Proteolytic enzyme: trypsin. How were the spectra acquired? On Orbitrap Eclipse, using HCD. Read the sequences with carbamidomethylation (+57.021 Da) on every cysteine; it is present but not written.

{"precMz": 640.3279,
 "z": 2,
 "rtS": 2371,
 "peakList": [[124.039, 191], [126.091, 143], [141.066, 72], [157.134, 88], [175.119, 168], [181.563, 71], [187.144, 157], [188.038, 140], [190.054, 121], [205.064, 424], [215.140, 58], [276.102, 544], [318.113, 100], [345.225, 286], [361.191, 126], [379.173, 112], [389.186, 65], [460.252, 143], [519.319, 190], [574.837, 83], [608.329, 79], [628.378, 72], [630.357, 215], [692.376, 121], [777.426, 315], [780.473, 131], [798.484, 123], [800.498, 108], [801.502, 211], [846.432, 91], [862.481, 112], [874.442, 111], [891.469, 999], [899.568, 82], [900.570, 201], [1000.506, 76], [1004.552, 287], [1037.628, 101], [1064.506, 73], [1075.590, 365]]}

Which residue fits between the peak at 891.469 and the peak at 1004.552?
With a residue mass of 113.084, leucine or isoleucine (L/I) matches the gap of 113.083.

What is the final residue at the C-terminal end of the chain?
R, that is, arginine.

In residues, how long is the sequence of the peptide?
The peptide has 10 residues.

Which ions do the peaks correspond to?
175.119 -> y1 +R, 345.225 -> y2 +K(+42.01), 460.252 -> y3 +D, 630.357 -> y4 +K(+42.01), 777.426 -> y5 +F, 891.469 -> y6 +N, 1004.552 -> y7 +I, 1075.590 -> y8 +A, 205.064 -> b2 +GM(+15.99), 276.102 -> b3 +A, 389.186 -> b4 +I, 874.442 -> y6-NH3, 141.066 -> b2-CH4SO, 361.191 -> a4, 608.329 -> prec-CH4SO²⁺, 126.091 -> Imm-K(ac)-NH3

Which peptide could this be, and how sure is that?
{"GM(+15.99)AINFK(+42.01)DK(+42.01)R": 0.90}

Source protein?
DNA-directed RNA polymerase I subunit RPA135 (RPA135, P22138), residues 435 to 444.